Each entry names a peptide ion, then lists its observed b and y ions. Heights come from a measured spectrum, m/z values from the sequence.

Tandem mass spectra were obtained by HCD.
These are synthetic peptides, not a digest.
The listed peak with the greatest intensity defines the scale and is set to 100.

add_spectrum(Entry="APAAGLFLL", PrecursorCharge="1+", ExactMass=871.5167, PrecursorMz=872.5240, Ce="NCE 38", mass=np.array([240.134, 169.097, 368.193, 481.277, 311.171, 245.186, 628.345, 741.429, 132.102]), y=np.array([100, 68, 38, 29, 15, 7, 7, 1, 1]), ann=["b3", "b2", "b5", "b6", "b4", "y2", "b7", "b8", "y1"])

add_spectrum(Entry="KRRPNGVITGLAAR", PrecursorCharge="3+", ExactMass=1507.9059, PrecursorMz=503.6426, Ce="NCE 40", mass=np.array([175.119, 588.346, 487.299, 701.430, 540.325, 596.867, 632.386, 317.193, 355.214, 404.749, 430.277, 246.156, 612.862, 667.904, 221.156, 1068.616, 326.704, 857.520]), y=np.array([100, 72, 37, 32, 27, 22, 20, 9, 7, 7, 7, 6, 6, 5, 4, 4, 3, 2]), ann=["y1", "y6", "y5", "y7", "b10^2+", "b11^2+", "b12^2+", "y3", "b6^2+", "b7^2+", "y4", "y2", "y12^2+", "b13^2+", "b3^2+", "y11", "b5^2+", "y9"])

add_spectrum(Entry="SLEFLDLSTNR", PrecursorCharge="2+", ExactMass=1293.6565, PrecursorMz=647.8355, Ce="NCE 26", mass=np.array([705.345, 705.353, 965.505, 818.429, 818.437, 477.234, 477.242, 201.123, 590.318, 590.326, 1094.548, 330.166, 390.210, 289.162, 175.119, 547.777, 409.722, 483.256, 905.461, 295.666, 604.320]), y=np.array([100, 100, 71, 67, 67, 66, 66, 60, 56, 56, 50, 49, 18, 6, 5, 5, 3, 3, 1, 1, 1]), ann=["b6", "y6", "y8", "b7", "y7", "b4", "y4", "b2", "b5", "y5", "y9", "b3", "y3", "y2", "y1", "y9^2+", "y7^2+", "y8^2+", "b8", "y5^2+", "y10^2+"])

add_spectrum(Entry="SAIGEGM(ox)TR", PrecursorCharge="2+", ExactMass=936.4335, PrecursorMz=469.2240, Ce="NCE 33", mass=np.array([666.288, 480.223, 159.076, 175.119, 779.372, 609.266, 390.189, 272.160, 276.167, 423.202, 458.225, 329.182]), y=np.array([100, 20, 18, 15, 13, 13, 3, 3, 2, 1, 1, 1]), ann=["y6", "y4", "b2", "y1", "y7", "y5", "y7^2+", "b3", "y2", "y3", "b5", "b4"])

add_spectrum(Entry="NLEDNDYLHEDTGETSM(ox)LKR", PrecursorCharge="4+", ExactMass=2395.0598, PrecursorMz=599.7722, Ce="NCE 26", mass=np.array([723.652, 680.637, 228.134, 642.295, 710.330, 519.766, 577.280, 641.801, 766.872, 376.210, 848.404, 565.938, 357.177, 905.917, 175.119, 761.346, 473.889]), y=np.array([100, 40, 27, 18, 12, 9, 9, 9, 8, 4, 4, 4, 4, 4, 4, 3, 2]), ann=["y18^3+", "y17^3+", "b2", "y16^3+", "y12^2+", "y9^2+", "y10^2+", "y11^2+", "y13^2+", "y6^2+", "y14^2+", "y14^3+", "b3", "y15^2+", "y1", "y19^3+", "y12^3+"])

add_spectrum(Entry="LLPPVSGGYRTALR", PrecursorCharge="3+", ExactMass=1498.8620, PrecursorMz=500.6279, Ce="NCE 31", mass=np.array([637.354, 588.828, 490.767, 540.301, 227.175, 175.119, 447.251, 693.896, 460.288, 359.240, 288.203, 230.648]), y=np.array([100, 94, 14, 13, 8, 5, 1, 1, 1, 1, 1, 1]), ann=["y12^2+", "y11^2+", "y9^2+", "y10^2+", "b2", "y1", "y8^2+", "y13^2+", "y4", "y3", "y2", "y4^2+"])

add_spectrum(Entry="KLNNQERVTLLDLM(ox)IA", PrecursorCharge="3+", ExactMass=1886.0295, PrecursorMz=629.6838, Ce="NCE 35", mass=np.array([712.896, 769.438, 598.841, 203.139, 655.383, 842.956, 542.299, 356.229, 242.186, 1424.786, 350.174, 727.373, 982.543, 491.775]), y=np.array([100, 32, 14, 13, 10, 7, 4, 2, 1, 1, 1, 1, 1, 1]), ann=["b12^2+", "b13^2+", "b10^2+", "y2", "b11^2+", "b14^2+", "b9^2+", "b3", "b2", "b12", "y3", "b6", "b8", "b8^2+"])

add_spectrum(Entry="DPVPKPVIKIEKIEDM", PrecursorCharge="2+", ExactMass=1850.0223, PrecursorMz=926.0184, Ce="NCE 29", mass=np.array([868.505, 770.444, 793.979, 657.870, 1314.734, 851.493, 729.458, 312.155, 213.087, 819.979, 672.916, 635.307, 764.349, 1005.529, 877.434, 721.918, 265.085, 1118.613, 1087.687, 409.208, 1216.730, 1539.881, 846.508, 507.212, 394.128, 150.058, 537.303, 974.603, 608.869, 1344.825, 733.424, 544.347, 559.810]), y=np.array([100, 86, 26, 23, 18, 17, 15, 12, 11, 9, 7, 6, 5, 4, 4, 3, 2, 2, 2, 2, 2, 2, 2, 2, 2, 1, 1, 1, 1, 1, 1, 1, 1]), ann=["y15^2+", "y13^2+", "b14^2+", "y11^2+", "y11", "b15^2+", "b13^2+", "b3", "b2", "y14^2+", "b12^2+", "y5", "y6", "y8", "y7", "y12^2+", "y2", "y9", "b10", "b4", "b11", "y13", "b8", "y4", "y3", "y1", "b5", "b9", "b11^2+", "b12", "b7", "b10^2+", "y9^2+"])

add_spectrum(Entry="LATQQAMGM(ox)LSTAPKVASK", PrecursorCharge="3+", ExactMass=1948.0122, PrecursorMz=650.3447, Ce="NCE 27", mass=np.array([768.400, 704.370, 882.953, 668.852, 185.128, 603.332, 629.398, 888.515, 832.429, 613.330, 918.471, 801.483, 700.435, 286.176, 147.113, 542.293, 444.761, 1001.599, 414.235, 305.182, 234.145, 948.428, 315.203, 574.821, 501.303, 401.245, 350.721]), y=np.array([100, 93, 51, 50, 49, 42, 32, 28, 25, 25, 25, 22, 16, 15, 12, 12, 12, 12, 9, 9, 8, 6, 6, 5, 5, 5, 4]), ann=["y15^2+", "y14^2+", "y17^2+", "y13^2+", "b2", "y12^2+", "y6", "y9", "y16^2+", "b6", "y18^2+", "y8", "y7", "b3", "y1", "b5", "y9^2+", "y10", "b4", "y3", "y2", "b9", "y6^2+", "y11^2+", "y10^2+", "y8^2+", "y7^2+"])